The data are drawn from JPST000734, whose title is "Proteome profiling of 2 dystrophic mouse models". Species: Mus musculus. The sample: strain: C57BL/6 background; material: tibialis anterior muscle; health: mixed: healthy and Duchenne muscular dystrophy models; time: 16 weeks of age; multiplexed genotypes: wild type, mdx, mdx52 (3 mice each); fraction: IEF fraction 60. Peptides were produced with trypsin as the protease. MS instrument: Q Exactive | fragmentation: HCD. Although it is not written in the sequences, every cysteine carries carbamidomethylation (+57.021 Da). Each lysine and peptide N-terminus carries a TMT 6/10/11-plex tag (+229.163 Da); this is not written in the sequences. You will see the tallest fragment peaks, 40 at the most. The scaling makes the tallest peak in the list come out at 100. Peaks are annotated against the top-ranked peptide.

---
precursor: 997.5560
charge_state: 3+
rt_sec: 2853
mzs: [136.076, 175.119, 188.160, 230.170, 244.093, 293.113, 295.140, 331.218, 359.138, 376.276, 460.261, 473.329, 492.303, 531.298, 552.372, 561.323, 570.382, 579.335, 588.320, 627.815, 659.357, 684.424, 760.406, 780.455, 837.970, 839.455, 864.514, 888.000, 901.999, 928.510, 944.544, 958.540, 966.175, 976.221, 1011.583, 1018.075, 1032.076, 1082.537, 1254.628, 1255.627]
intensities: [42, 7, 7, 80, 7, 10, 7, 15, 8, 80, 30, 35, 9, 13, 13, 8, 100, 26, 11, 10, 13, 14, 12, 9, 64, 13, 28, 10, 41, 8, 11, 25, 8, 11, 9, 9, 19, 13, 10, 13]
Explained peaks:
ion	m/z
y1 +K	376.28
y2 +P	473.33
y3 +P	570.38
y4 +N	684.42
y6 +PM(ox)	928.51
b1 +T	331.22
b2 +E	460.26
b3 +A	531.30
b4 +G	588.32
b5 +A	659.36
b6 +T	760.41
b11²⁺	780.46
b12²⁺ +D	837.97
b13²⁺ +Q	902.00
b14²⁺ +I	958.54
b15²⁺ +F	1032.08
y3-H2O	552.37
y6-CH4SO	864.51
y7-CH4SO	1011.58
precursor-CH4SO³⁺	976.22
internal DQ	244.09
internal PM(ox)N	359.14
tag ion	230.17
Putative peptide: TEAGATLTVKEDQIFPM(ox)NPPK
Confidence in the match: 99%
Modified residues: oxidation on M17
Molecular formula: C125[13C]12H223N28[15N]3O40S
Bond coverage: 15 of 20
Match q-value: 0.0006
Protein: Myosin-2 (Myh2, G3UW82)
Position in protein: 64-84
Order taken from the database: L7-E11, P16-M17